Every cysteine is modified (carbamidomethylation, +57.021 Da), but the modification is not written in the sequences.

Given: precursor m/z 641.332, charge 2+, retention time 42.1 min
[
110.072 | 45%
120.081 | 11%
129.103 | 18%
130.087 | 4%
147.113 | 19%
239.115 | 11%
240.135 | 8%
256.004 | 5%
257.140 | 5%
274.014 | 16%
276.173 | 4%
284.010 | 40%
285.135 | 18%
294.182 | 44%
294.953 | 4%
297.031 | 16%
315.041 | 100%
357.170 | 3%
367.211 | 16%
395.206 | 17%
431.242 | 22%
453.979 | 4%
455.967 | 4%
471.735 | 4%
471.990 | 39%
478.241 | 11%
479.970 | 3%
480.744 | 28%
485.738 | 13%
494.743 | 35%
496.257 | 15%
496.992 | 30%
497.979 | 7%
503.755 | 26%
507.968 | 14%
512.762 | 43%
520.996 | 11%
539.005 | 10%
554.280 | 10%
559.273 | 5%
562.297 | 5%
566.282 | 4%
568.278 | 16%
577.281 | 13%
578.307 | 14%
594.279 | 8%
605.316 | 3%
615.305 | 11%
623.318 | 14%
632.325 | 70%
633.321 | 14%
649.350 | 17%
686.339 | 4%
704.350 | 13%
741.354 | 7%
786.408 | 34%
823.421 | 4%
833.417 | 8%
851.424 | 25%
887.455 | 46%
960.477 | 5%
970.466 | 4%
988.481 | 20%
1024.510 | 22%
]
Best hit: GTVHTHAFHFK
P(correct): 99%
Bonds covered: 9 of 10
From protein: Amine oxidase [copper-containing] 2 (AOC2, O75106)
Measured neutral mass: 1280.649 Da
Residues the ladder does not order: G1-T2
Fragment ions: 632.33 (prec-H2O^2+), 887.46 (y7), 110.07 (immonium H), 294.18 (y2), 512.76 (y8^2+), 494.74 (b9^2+), 786.41 (y6), 503.76 (y8-H2O^2+), 851.42 (b8), 1024.51 (y8), 431.24 (y3), 988.48 (b9), 147.11 (y1), 285.14 (int. FH), 129.10 (y1-H2O), 649.35 (y5), 395.21 (b4), 568.28 (b10^2+), 367.21 (a4), 496.26 (b5), 578.31 (y4), 485.74 (b9-H2O^2+), 704.35 (b7), 478.24 (b5-H2O), 615.31 (b6-H2O), 120.08 (immonium F), 239.12 (int. HT), 833.42 (b8-H2O), 240.14 (b3-H2O), 960.48 (a9), 559.27 (b10-H2O^2+), 562.30 (y9^2+), 257.14 (int. FH-CO), 130.09 (y1-NH3), 686.34 (b7-H2O), 276.17 (y2-H2O), 823.42 (a8), 970.47 (b9-H2O)

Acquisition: The origin of the sample is Homo sapiens. Ions fragmented via HCD.